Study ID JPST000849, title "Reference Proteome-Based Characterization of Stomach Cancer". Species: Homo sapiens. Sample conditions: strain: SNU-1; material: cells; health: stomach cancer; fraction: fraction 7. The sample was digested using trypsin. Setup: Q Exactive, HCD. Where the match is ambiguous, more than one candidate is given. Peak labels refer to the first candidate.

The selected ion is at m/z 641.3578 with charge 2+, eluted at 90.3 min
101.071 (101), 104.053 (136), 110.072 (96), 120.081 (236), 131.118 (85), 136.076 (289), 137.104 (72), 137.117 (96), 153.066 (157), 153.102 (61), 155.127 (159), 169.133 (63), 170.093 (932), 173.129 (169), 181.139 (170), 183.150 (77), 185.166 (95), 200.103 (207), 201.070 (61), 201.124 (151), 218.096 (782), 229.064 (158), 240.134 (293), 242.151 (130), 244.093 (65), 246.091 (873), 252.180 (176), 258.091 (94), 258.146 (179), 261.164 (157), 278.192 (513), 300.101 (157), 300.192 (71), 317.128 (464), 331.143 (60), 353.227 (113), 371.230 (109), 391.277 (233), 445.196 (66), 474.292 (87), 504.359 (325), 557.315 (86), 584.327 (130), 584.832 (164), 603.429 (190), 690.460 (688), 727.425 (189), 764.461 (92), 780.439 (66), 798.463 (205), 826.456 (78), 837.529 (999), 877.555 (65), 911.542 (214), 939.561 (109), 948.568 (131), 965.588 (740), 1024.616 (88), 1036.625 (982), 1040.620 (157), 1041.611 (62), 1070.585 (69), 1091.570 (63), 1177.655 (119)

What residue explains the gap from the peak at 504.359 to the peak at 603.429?
The separation is 99.070, consistent with valine (V) at residue mass 99.068.

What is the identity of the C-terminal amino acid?
Residue: arginine (R).

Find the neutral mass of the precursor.
1280.701 Da, found by subtracting 1.00728 from the m/z and multiplying the difference by 2.

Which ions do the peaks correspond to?
| m/z | ion |
|---|---|
| 101.071 | Q immonium |
| 104.053 | M immonium |
| 120.081 | F immonium |
| 181.139 | y1 |
| 200.103 | AQ internal |
| 218.096 | a2 |
| 229.064 | b2-NH3 |
| 246.091 | b2 |
| 261.164 | y2-NH3 |
| 278.192 | y2 |
| 300.101 | b3-NH3 |
| 300.192 | SVL internal |
| 317.128 | b3 |
| 331.143 | MAQ internal |
| 391.277 | y3 |
| 474.292 | y8-H2O++ |
| 504.359 | y4 |
| 603.429 | y5 |
| 690.460 | y6 |
| 837.529 | y7 |
| 948.568 | y8-NH3 |
| 965.588 | y8 |
| 1036.625 | y9 |

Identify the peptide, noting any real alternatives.
1. NMAQFSVLLPR(+6.02)	0.99

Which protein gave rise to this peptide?
S-methyl-5'-thioadenosine phosphorylase (MTAP, Q13126), residues 272 to 282.

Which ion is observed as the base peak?
Ion: y7. m/z: 837.529. Corresponds to the last 7 residues (FSVLLPR), charge 1+.

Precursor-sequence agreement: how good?
Compared with the calculated m/z (641.3576), the error amounts to +0.3 ppm.